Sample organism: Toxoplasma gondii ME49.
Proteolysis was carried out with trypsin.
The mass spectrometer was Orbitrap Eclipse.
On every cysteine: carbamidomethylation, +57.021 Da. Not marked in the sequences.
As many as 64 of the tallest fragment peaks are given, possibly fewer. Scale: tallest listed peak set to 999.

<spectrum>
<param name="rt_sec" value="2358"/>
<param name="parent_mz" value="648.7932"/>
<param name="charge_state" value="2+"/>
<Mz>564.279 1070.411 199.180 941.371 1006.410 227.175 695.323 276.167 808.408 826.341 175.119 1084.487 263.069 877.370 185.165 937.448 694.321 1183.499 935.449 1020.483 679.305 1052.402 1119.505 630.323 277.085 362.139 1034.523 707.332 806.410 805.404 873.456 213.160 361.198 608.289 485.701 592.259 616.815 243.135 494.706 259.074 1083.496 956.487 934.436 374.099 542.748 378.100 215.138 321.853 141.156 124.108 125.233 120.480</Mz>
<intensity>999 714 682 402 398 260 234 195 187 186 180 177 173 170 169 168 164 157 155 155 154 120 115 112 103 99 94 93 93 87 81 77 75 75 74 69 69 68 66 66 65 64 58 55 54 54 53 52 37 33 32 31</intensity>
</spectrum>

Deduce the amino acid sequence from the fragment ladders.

Precursor m/z 648.7932, charge 2+, neutral mass 1295.572 Da.

y series (read from the C-terminus; start 19.018, water plus a proton):
y1 175.119: +156.101 = R
y(n) 564.279: +389.160 = an open gap
y(n) 679.305: +115.026 = D
y(n) 826.341: +147.036 = M(+15.99)
y(n) 941.371: +115.030 = D
y(n) 1070.411: +129.040 = E
y(n) 1183.499: +113.088 = L/I
The last y ion falls 113.08 short of MH+, which corresponds to L/I

What the steps support is LLEDM(ox)D<gap 389.160>R; they leave the rest open. Read L as L or I.

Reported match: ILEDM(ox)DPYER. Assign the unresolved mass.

Gap 389.160 -> PYE (389.159)
Total: 1295.570 Da calculated, 1295.572 Da from the precursor.

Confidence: almost certain, 99%
Ions assigned:
175.119: y1
199.180: a2
215.138: internal LE-CO
227.175: b2
243.135: internal LE
263.069: internal DM(ox)
378.100: internal DM(ox)D
564.279: y4
679.305: y5
826.341: y6
877.370: y7-CH4SO
941.371: y7
1006.410: y8-CH4SO
1052.402: y8-H2O
1070.411: y8
1119.505: y9-CH4SO
1183.499: y9